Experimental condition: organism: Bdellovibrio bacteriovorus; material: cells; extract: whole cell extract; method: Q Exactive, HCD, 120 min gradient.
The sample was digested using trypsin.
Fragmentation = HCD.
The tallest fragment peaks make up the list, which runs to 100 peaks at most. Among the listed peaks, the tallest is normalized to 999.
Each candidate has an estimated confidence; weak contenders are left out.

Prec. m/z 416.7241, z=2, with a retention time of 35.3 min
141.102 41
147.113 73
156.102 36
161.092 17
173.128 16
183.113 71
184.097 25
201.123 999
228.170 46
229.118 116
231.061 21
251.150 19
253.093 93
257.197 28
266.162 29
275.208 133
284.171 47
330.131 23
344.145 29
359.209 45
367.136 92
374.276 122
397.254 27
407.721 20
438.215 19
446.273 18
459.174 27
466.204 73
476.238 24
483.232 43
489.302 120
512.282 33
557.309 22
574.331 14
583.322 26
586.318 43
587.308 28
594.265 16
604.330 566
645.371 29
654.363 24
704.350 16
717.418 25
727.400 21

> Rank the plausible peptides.
DLDDVKK
Reliability: 0.99

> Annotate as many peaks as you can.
{"147.113": "y1", "275.208": "y2", "374.276": "y3", "489.302": "y4", "604.330": "y5", "717.418": "y6", "359.209": "y6++", "229.118": "b2", "344.145": "b3", "459.174": "b4", "257.197": "y2-H2O", "586.318": "y5-H2O", "587.308": "y5-NH3", "201.123": "a2", "407.721": "precursor-H2O++", "228.170": "int. VK", "231.061": "int. DD", "330.131": "int. DDV"}

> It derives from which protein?
UDP-N-acetylmuramate:L-alanyl-gamma-D-glutamyl-meso-diaminopimelate ligase (B9G79_09325, A0A1Z3N8F0, Bdellovibrio bacteriovorus), residues 202 to 208.